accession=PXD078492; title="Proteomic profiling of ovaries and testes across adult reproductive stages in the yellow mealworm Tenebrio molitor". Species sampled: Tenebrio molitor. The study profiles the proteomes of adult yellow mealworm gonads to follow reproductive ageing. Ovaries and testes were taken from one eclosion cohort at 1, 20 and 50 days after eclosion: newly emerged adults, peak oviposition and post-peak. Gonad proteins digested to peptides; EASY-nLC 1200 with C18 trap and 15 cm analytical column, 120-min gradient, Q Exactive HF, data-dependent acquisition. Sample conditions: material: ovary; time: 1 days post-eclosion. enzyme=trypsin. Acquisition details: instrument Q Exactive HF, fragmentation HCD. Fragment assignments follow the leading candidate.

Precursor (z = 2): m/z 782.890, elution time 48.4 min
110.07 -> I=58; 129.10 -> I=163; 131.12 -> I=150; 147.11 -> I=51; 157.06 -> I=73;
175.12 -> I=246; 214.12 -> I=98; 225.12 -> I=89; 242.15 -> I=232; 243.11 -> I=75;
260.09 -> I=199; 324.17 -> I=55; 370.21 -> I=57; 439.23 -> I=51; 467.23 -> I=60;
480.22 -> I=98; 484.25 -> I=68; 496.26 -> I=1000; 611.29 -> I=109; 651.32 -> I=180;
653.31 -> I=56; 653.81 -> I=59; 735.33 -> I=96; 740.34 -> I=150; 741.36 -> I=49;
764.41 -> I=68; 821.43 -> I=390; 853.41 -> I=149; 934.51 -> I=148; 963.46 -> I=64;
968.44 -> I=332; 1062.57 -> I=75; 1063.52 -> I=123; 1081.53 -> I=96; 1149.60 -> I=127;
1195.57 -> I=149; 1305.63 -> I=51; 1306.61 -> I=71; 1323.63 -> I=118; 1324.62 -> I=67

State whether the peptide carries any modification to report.
No modifications to list.

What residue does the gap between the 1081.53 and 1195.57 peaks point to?
The gap is 114.04, which matches asparagine (N), residue mass 114.04.

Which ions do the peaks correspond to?
y1 +R (175.12), y4 +PSH (496.26), y5 +D (611.29), y6 +E (740.34), y7 +L (853.41), y8 +D (968.44), y9 +I (1081.53), y10 +N (1195.57), y11 +Q (1323.63), b2 +LQ (242.15), b3 +Q (370.21), b4 +N (484.25), y9-H2O (1063.52), y11-H2O (1305.63), y11-NH3 (1306.61), y11-H2O++ (653.31), y11-NH3++ (653.81), b2-NH3 (225.12), b4-NH3 (467.23), internal-QN (243.11), imm H (110.07)

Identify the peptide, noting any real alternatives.
LQQNIDLEDPSHR
Chance of being right: 0.99

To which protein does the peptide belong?
Histone acetyltransferase (GEV33_013481, A0A8J6H8F5), residues 1411 to 1423.

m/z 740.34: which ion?
m/z 740.34 is labelled y6, which refers to the last 6 residues (EDPSHR), charge 1+.